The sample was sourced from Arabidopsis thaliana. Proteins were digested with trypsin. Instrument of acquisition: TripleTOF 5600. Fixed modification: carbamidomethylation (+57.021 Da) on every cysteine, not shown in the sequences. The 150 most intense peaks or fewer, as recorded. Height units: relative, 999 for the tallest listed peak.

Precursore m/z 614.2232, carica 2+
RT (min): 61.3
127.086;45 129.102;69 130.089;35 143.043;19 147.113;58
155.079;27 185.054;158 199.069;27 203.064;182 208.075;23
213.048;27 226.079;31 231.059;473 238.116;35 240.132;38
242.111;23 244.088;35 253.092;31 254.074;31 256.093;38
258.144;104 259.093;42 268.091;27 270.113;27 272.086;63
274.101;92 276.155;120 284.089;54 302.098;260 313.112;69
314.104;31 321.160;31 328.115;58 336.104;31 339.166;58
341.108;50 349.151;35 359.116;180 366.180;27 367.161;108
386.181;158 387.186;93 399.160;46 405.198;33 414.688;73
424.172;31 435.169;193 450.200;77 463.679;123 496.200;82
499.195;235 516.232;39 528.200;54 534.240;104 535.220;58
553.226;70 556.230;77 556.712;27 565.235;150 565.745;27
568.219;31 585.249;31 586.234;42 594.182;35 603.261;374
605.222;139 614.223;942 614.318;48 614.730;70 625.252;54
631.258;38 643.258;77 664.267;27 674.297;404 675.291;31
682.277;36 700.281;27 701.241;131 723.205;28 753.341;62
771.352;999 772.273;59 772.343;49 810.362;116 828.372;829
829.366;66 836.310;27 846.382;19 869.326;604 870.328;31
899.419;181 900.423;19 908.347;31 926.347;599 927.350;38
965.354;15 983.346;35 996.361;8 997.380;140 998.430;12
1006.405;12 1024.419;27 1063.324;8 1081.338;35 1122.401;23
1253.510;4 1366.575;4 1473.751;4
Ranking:
- DDAGPAS(+79.97)EEEK (0.99)
PTMs: phosphorylation on S7; Mass error: -1.8 ppm; Backbone bonds with an ion: 10 of 10; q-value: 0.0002; Protein match: WPP domain-containing protein 2 (WPP2, Q9C500); Position in protein: 167-177; Measured neutral mass: 1226.432 Da; Residues the ladder does not order: none
Assignments: 147.11 (y_1) | 276.16 (y_2) | 405.20 (y_3) | 534.24 (y_4) | 701.24 (y_5) | 772.27 (y_6) | 869.33 (y_7) | 435.17 (y_7++) | 926.35 (y_8) | 463.68 (y_8++) | 997.38 (y_9) | 499.20 (y_9++) | 556.71 (y_10++) | 231.06 (b_2) | 302.10 (b_3) | 359.12 (b_4) | 1081.34 (b_10) | 129.10 (y_1-H2O) | 258.14 (y_2-H2O) | 387.19 (y_3-H2O) | 516.23 (y_4-H2O) | 603.26 (y_5-H3PO4) | 674.30 (y_6-H3PO4) | 771.35 (y_7-H3PO4) | 386.18 (y_7-H3PO4++) | 828.37 (y_8-H3PO4) | 908.35 (y_8-H2O) | 414.69 (y_8-H3PO4++) | 899.42 (y_9-H3PO4) | 213.05 (b_2-H2O) | 284.09 (b_3-H2O) | 341.11 (b_4-H2O) | 983.35 (b_10-H3PO4) | 1063.32 (b_10-H2O) | 203.06 (a_2) | 274.10 (a_3) | 565.24 (precursor-H3PO4++) | 605.22 (precursor-H2O++) | 614.22 (precursor++) | 259.09 (internal EE) | 594.18 (internal PAS(+79.97)EE) | 614.73 (precursor++ isotope) | 870.33 (y_7 isotope) | 900.42 (y_9-H3PO4 isotope) | 927.35 (y_8 isotope)